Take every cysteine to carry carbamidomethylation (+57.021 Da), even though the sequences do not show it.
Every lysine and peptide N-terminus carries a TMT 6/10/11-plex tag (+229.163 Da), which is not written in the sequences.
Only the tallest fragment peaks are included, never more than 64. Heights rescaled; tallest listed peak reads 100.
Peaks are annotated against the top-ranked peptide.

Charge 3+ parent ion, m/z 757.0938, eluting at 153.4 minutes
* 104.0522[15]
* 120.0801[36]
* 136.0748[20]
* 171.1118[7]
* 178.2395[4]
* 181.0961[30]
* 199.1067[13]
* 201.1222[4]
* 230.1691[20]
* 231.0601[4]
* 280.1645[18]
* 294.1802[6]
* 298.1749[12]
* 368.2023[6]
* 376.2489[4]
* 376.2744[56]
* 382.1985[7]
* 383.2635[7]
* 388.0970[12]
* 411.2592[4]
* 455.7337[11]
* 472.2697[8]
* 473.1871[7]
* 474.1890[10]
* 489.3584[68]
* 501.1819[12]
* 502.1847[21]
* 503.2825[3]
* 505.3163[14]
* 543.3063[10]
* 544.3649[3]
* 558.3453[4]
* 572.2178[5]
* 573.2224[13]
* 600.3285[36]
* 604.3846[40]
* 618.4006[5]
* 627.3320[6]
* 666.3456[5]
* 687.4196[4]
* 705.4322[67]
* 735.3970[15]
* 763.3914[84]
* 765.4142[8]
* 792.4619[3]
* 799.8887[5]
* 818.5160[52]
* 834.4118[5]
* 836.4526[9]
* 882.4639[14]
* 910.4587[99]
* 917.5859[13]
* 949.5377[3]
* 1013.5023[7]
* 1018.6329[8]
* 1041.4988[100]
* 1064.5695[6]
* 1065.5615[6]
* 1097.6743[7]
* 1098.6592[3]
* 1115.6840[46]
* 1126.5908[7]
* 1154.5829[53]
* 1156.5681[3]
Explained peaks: 1041.4988 b7; 910.4587 b6; 763.3914 b5; 489.3584 y2; 705.4322 y4; 376.2744 y1; 1154.5829 b8; 818.5160 y5; 1115.6840 y8; 604.3846 y3; 600.3285 b4; 120.0801 Imm-F; 181.0961 int. PT-H2O; 136.0748 Imm-Y; 230.1691 intact tag; 280.1645 int. PTV-H2O; 104.0522 Imm-M; 735.3970 a5; 882.4639 a6; 917.5859 y6; 199.1067 int. PT; 298.1749 int. PTV; 543.3063 b3; 472.2697 b2; 1018.6329 y7; 1013.5023 a7; 1097.6743 y8-H2O; 171.1118 int. PT-CO; 1126.5908 a8; 627.3320 int. PTVITD; 294.1802 y3-NH3^2+; 411.2592 int. LPTV; 201.1222 int. TV; 558.3453 y8^2+; 687.4196 y4-H2O; 1098.6592 y8-NH3
Best candidate: NQAGYFMLPTVITDIK - confident
Modifications: only the fixed ones; Formula: C99[13C]8H171N21[15N]2O28S; Explained intensity: 83%; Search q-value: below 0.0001; Protein: Aldehyde dehydrogenase domain-containing protein (ALDH8A1, A0ABI7X8L8); Residues: 398-413; Taxon: Felis catus; Stretches of unproven order: N1-Q2

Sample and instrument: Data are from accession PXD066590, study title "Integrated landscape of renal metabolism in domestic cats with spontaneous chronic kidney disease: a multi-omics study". The biological material was derived from Felis catus. Sample conditions: material: kidney cortex. Digestion: trypsin. Measurements were performed with Orbitrap Fusion Lumos as the instrument.